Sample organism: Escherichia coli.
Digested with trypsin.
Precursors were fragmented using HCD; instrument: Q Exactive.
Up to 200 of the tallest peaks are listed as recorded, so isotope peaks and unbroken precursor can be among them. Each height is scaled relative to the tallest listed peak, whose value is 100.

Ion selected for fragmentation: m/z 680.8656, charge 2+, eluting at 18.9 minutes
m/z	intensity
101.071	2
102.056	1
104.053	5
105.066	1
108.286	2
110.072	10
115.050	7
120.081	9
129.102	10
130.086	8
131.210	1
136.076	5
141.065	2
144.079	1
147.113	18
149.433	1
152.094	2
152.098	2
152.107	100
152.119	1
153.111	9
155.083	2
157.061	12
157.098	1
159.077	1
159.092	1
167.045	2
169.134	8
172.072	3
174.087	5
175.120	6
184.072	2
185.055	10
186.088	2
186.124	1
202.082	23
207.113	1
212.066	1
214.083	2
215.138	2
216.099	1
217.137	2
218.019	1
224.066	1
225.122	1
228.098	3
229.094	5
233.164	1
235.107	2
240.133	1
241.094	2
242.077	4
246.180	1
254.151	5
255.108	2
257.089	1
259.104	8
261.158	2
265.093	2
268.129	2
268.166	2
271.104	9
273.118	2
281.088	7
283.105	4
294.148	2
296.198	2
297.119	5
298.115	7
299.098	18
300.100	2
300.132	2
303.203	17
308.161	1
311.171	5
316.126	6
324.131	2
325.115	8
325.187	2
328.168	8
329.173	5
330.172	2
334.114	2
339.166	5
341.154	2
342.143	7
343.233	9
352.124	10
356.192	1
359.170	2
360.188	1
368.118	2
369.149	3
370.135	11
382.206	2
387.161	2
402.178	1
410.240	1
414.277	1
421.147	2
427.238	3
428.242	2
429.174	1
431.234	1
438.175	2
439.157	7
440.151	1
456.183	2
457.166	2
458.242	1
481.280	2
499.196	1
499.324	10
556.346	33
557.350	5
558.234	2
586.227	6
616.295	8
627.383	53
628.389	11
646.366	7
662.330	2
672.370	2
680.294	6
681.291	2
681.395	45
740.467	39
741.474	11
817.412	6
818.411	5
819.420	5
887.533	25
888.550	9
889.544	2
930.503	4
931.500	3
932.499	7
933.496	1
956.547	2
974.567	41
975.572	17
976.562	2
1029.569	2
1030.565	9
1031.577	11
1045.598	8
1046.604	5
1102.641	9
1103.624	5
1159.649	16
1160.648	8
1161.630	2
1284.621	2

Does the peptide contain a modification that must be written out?
Yes. To report: crotonylation on K11.

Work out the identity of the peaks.
internal GG at 115.050, imm. F at 120.081, y1-H2O+ at 129.102, y1-NH3+ at 130.086, internal AS-H2O at 141.065, internal NG-CO at 144.079, y1+ at 147.113, internal GV at 157.098, internal AS at 159.077, internal NG at 172.072, a2+ at 174.087, b2-H2O+ at 184.072, b2-NH3+ at 185.055, internal GGA at 186.088, b2+ at 202.082, internal SF-CO at 207.113, internal GAS at 216.099, internal NGG at 229.094, internal FI-CO at 233.164, internal SF at 235.107, b3-H2O+ at 241.094, b3-NH3+ at 242.077, y2+ at 246.180, internal GK(cr) at 254.151, b3+ at 259.104, internal FI at 261.158, internal GGAS at 273.118, b4-H2O+ at 298.115, b4-NH3+ at 299.098, b4-NH3+ 13C at 300.100, internal NGGA at 300.132, y3+ at 303.203, internal GK(cr)G at 311.171, b4+ at 316.126, internal AGK(cr) at 325.187, a5+ at 359.170, b5-H2O+ at 369.149, b5-NH3+ at 370.135, internal AGK(cr)G at 382.206, b5+ at 387.161, internal GK(cr)GV at 410.240, b6-H2O+ at 456.183, b6-NH3+ at 457.166, y4+ at 499.324, y5+ at 556.346, y5+ 13C at 557.350, y6+ at 627.383, y6+ 13C at 628.389, y7+ at 740.467, y7+ 13C at 741.474, y8+ at 887.533, y9+ at 974.567, y9+ 13C at 975.572, y10+ at 1045.598, y10+ 13C at 1046.604, y12+ at 1159.649, y12+ 13C at 1160.648

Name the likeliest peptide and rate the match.
SNGGASFIAGK(cr)GVK
Estimated confidence: 90%

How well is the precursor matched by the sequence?
The m/z calculates to 680.8646, so the error is +1.5 ppm.

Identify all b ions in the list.
b2, b3, b4 and b5.

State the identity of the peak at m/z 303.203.
The identity of the m/z 303.203 peak is y3+: the last 3 residues (GVK), charge 1+.

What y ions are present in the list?
y1, y2, y3, y4, y5, y6, y7, y8, y9, y10 and y12.